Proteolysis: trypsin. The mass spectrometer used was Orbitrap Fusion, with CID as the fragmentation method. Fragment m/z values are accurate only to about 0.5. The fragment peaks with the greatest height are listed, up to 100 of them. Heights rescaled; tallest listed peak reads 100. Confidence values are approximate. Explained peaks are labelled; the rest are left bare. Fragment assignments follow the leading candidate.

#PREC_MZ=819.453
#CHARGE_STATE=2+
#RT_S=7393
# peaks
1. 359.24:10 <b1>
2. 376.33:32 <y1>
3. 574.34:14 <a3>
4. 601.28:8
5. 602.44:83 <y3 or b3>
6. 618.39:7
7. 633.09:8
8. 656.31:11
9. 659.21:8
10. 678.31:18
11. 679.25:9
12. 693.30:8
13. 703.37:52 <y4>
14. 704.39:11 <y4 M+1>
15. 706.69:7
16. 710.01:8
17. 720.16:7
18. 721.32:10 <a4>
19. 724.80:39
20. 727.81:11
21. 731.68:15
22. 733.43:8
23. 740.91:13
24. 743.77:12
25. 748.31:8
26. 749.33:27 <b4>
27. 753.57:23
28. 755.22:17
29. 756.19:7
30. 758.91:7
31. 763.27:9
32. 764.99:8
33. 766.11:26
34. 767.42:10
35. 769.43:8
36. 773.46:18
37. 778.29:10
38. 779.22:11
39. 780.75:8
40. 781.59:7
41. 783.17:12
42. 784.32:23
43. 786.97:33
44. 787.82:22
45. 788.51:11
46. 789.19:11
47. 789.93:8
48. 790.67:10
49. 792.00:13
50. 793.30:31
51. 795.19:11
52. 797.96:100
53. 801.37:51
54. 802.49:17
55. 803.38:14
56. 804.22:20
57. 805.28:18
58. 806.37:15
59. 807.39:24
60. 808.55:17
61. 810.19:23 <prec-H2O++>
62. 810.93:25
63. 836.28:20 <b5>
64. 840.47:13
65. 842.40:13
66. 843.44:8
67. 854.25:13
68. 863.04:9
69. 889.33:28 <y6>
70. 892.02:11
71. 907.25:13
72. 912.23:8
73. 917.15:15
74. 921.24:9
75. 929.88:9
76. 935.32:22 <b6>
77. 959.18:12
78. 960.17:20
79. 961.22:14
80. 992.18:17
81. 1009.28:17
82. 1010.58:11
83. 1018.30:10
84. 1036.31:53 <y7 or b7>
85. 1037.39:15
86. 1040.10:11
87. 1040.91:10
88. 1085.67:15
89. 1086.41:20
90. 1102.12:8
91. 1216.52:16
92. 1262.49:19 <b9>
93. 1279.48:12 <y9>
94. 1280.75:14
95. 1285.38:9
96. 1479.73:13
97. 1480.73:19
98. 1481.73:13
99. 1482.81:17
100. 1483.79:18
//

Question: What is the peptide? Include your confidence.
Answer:
* [+229.1629]-EGWFSVTPEK[+229.1629] (prob. 99%)

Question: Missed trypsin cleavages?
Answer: None.

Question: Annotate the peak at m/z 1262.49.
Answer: The peak at m/z 1262.49 is assigned to b9, which represents the first 9 residues (EGWFSVTPE), charge 1+.